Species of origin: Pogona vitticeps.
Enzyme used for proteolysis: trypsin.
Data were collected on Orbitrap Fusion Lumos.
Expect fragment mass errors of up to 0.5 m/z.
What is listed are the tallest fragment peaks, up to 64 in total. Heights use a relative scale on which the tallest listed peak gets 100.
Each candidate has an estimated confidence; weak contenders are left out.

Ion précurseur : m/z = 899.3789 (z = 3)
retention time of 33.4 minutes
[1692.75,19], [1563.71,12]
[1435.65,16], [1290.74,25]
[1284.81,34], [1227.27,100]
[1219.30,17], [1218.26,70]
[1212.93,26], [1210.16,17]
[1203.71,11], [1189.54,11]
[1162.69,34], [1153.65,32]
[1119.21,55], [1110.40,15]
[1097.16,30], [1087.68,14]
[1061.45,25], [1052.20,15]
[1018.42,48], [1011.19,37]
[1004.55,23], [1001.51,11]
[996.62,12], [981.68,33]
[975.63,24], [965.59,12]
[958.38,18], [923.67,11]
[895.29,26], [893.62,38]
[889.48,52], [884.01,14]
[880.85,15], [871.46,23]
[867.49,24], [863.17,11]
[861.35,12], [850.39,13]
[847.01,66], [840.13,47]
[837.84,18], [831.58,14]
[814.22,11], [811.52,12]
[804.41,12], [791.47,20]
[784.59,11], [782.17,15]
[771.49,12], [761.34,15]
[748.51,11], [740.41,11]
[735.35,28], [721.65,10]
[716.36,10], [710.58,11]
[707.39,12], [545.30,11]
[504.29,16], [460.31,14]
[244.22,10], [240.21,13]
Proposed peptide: KMEDC(+57.02)APADSRESSQPC(+57.02)ATDSEKP
Posterior probability: 99%
Other possibilities: none in contention
PTMs: carbamidomethylation on C5 and carbamidomethylation on C17 | Elemental formula: C105H170N32O45S3 | Theoretical neutral mass: 2695.1160 Da | Precursor error: -0.4 ppm | Share of listed intensity explained: 57% | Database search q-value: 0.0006 | From protein: Alpha-2-antiplasmin (SERPINF2, A0A6J0UEP6) | Location: 506-529 | Stretches of unproven order: M2-D4, C5-A6, P7-D9, S10-R11, E12-Q15
Assignments: 244.22 = y2; 460.31 = y4; 504.29 = b4; 707.39 = a6; 735.35 = b6; 804.41 = a7; 814.22 = b7-H2O; 840.13 = y15++; 847.01 = b15++; 861.35 = b23+++; 893.62 = p-H2O+++; 895.29 = b16++; 975.63 = b17++; 981.68 = y18++; 1001.51 = b9-NH3; 1004.55 = y9; 1011.19 = b18++; 1018.42 = b9; 1061.45 = b19++; 1097.16 = y20++; 1119.21 = b20++; 1153.65 = b21-H2O++; 1162.69 = b21++; 1210.16 = y22-H2O++; 1227.27 = b22++; 1284.81 = y23++; 1435.65 = y13; 1692.75 = b15